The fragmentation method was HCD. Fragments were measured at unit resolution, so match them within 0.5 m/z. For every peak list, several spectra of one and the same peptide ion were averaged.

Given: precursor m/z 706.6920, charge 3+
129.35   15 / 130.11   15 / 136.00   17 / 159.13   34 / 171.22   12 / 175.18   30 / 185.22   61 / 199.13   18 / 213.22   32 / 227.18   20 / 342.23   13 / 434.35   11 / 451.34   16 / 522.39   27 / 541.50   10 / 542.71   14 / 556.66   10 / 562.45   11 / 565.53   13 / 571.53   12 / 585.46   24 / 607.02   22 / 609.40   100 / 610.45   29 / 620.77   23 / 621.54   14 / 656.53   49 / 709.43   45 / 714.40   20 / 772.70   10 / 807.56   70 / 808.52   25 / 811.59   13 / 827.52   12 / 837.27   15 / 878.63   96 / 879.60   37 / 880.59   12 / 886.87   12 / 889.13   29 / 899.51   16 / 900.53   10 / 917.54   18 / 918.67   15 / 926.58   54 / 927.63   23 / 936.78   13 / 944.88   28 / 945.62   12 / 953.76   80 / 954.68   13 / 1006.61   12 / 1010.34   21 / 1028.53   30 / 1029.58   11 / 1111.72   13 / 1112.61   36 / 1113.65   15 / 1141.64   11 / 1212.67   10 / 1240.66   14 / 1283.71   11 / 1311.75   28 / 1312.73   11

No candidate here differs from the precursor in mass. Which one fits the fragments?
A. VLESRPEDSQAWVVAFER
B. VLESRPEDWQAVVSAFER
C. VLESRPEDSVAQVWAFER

Select B (VLESRPEDWQAVVSAFER). Count of matched b and y ions: 16 for A, 21 for B and 17 for C.

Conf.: 99%
Marked peaks:
  175.18 y1
  451.34 y3
  522.39 y4
  609.40 y5
  807.56 y7
  878.63 y8
  1006.61 y9
  889.13 y15++
  953.76 y16++
  1010.34 y17++
  213.22 b2
  342.23 b3
  585.46 b5
  811.59 b7
  926.58 b8
  1112.61 b9
  1240.66 b10
  620.77 b10++
  1311.75 b11
  656.53 b11++
  434.35 y3-NH3
  185.22 a2
  159.13 immonium W
  610.45 y5 M+1
  808.52 y7 M+1
  879.60 y8 M+1
  927.63 b8 M+1
  1113.65 b9 M+1
  1312.73 b11 M+1